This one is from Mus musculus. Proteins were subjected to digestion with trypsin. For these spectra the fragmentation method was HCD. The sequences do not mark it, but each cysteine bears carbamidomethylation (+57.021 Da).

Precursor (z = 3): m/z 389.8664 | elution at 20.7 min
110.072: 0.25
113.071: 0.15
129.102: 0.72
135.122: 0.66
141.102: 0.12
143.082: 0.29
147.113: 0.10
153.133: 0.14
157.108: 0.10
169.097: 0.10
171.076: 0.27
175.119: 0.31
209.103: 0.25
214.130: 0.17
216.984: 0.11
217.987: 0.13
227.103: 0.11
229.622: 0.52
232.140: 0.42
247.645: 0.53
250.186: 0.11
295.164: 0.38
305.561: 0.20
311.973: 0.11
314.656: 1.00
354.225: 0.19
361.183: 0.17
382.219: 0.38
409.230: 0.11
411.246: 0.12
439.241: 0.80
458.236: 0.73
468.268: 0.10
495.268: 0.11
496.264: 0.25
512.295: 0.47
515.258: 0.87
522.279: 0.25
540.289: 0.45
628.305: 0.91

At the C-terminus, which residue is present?
Residue: arginine (R).

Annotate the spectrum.
internal PA-CO = 141.102 | internal P[Oxidation]G-CO = 143.082 | y1-H2O = 157.108 | internal PA = 169.097 | internal P[Oxidation]G = 171.076 | y1 = 175.119 | b2 = 214.130 | internal PE = 227.103 | y4++ = 229.622 | y2 = 232.140 | y6++ = 314.656 | a4 = 354.225 | y3 = 361.183 | b4 = 382.219 | a5 = 411.246 | b5 = 439.241 | y4 = 458.236 | a6 = 512.295 | y5 = 515.258 | b6-H2O = 522.279 | b6 = 540.289 | y6 = 628.305

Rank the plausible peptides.
RGPAGTP[Oxidation]GPEGR
Certainty: good

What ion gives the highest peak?
Ion: y6++. m/z: 314.656. Corresponds to the last 6 residues (PGPEGR), charge 2+.